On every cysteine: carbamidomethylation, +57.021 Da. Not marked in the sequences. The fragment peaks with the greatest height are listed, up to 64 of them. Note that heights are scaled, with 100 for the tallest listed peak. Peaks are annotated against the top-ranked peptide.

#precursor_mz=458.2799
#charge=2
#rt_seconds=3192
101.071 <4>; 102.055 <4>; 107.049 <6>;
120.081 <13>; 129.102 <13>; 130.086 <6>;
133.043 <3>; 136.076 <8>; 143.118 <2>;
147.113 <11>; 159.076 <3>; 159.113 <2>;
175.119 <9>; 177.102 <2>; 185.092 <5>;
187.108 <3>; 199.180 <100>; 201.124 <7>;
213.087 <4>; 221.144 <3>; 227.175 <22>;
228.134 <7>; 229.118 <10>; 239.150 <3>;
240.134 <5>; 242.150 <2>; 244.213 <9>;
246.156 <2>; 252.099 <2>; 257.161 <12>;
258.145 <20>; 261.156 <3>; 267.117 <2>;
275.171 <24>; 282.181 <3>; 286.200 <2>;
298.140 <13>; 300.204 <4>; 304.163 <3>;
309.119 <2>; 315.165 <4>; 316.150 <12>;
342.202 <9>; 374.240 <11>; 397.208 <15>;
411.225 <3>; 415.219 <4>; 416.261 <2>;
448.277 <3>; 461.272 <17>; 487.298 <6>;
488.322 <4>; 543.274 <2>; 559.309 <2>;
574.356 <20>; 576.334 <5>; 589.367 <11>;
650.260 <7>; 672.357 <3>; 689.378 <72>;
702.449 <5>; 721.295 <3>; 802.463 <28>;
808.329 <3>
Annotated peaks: immonium Q (101.071), y1-18 (129.102), y1-17 (130.086), y1 (147.113), internal-SV-28 (159.113), internal-SV (187.108), a2 (199.180), internal-LS (201.124), b2 (227.175), internal-VQ (228.134), internal-LD (229.118), y2-18 (257.161), y2-17 (258.145), y2 (275.171), internal-DLS-18 (298.140), internal-SVQ (315.165), internal-DLS (316.150), b3 (342.202), y3 (374.240), internal-DLSV (415.219), y4 (461.272), y5 (574.356), y6-17 (672.357), y6 (689.378), y7 (802.463)
Ranking:
- LLDLSVQK (prob. 99%)
Explained intensity: 71%
Bonds covered: 7 of 7
Measured neutral mass: 914.545 Da

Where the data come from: Sampled organism(s): Entamoeba histolytica HM-1:IMSS. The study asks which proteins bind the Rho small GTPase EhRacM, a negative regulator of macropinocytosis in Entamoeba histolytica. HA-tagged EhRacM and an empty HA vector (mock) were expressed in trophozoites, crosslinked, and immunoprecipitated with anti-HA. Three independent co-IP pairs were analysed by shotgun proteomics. DSP crosslinking, anti-HA agarose immunoprecipitation, HA-peptide elution; SP3 cleanup, reduction/alkylation, on-bead trypsin digestion; nanoLC C18 reverse-phase, Orbitrap Fusion Lumos DDA with HCD; Mascot/Scaffold search. Proteins were subjected to digestion with trypsin. Measurements were performed with Orbitrap Fusion Lumos as the instrument.